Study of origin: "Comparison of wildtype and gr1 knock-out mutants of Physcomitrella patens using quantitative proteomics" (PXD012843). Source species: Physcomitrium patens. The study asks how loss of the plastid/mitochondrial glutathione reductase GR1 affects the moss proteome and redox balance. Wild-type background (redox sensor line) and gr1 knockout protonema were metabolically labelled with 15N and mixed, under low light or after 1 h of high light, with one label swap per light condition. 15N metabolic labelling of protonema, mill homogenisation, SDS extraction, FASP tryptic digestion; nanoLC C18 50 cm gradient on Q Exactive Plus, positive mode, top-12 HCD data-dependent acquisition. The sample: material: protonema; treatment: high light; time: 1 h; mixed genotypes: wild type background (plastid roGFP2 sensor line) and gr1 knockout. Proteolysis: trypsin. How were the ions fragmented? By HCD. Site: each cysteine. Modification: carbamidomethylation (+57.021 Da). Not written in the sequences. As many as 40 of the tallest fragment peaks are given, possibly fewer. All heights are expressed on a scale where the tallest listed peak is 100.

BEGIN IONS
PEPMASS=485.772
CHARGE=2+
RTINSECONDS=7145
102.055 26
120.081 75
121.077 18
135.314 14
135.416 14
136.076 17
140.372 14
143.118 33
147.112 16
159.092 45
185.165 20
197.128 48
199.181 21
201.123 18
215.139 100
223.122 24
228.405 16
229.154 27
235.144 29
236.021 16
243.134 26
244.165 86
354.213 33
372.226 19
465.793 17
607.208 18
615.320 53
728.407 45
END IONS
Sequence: ELLGWQPK (high)
PTMs: none
Chemical formula: C46H71N11O12
Calculated mass: 969.5284 Da
Matched intensity: 50%
Backbone bonds with an ion: 5 of 7
Protein match: GDP-mannose 4,6-dehydratase (LOC112283572, A0A2K1KFF6)
Location: 322-329
Measured neutral mass: 969.529 Da
Identified fragments:
102.055	a(1)
147.112	y(1)
159.092	immonium W
215.139	a(2)
243.134	b(2)
244.165	y(2)
354.213	y(3)-H2O
372.226	y(3)
615.320	y(5)
728.407	y(6)